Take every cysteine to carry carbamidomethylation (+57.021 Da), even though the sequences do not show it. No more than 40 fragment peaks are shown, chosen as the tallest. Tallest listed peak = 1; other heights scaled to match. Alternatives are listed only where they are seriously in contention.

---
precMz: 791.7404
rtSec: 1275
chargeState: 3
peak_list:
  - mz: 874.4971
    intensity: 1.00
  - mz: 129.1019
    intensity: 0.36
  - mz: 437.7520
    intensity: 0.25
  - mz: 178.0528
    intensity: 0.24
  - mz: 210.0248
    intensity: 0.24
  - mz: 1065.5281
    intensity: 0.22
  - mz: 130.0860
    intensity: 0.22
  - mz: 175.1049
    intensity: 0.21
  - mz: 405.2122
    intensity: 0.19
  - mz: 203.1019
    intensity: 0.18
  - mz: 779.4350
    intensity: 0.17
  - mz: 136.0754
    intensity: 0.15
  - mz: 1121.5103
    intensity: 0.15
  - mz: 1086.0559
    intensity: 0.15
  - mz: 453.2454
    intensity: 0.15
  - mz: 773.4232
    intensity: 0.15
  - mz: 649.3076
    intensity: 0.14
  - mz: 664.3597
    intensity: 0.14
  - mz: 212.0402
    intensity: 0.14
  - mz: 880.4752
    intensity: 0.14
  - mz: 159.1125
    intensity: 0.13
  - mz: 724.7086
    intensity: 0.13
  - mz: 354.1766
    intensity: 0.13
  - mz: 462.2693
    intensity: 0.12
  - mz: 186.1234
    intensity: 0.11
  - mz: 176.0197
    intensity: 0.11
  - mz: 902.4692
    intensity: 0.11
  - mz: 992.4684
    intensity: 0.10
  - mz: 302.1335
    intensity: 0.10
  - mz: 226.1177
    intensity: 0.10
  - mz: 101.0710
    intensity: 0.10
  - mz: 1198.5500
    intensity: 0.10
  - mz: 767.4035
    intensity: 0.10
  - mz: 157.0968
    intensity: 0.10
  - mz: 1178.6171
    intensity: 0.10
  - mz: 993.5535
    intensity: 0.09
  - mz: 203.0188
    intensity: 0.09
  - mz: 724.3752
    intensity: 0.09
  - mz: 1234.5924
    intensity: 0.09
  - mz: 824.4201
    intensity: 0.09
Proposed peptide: TTPGAQVSNLGMENVPLSSTNKK
Estimated confidence: tentative, 60%
Observed mass: 2372.199 Da
Peak assignments: 101.0710: immonium Q, 129.1019: y1-H2O, 130.0860: y1-NH3, 175.1049: a2, 203.1019: b2, 226.1177: int PGA, 354.1766: int PGAQ, 437.7520: y8++, 453.2454: int PGAQV, 664.3597: y6, 724.3752: y21+++, 724.7086: y21+++ isotope, 874.4971: y8, 1086.0559: y21++
Further peaks fit a co-eluting peptide: IYQIYEGTAQIQR (2+), giving 405.2122: b3, 773.4232: y7, 902.4692: y8, 1065.5281: y9, 1178.6171: y10

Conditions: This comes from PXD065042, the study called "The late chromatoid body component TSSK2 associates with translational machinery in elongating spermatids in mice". The sample analysed here came from Mus musculus. The proteins had been digested by trypsin. Instrument and fragmentation method: Q Exactive HF, HCD.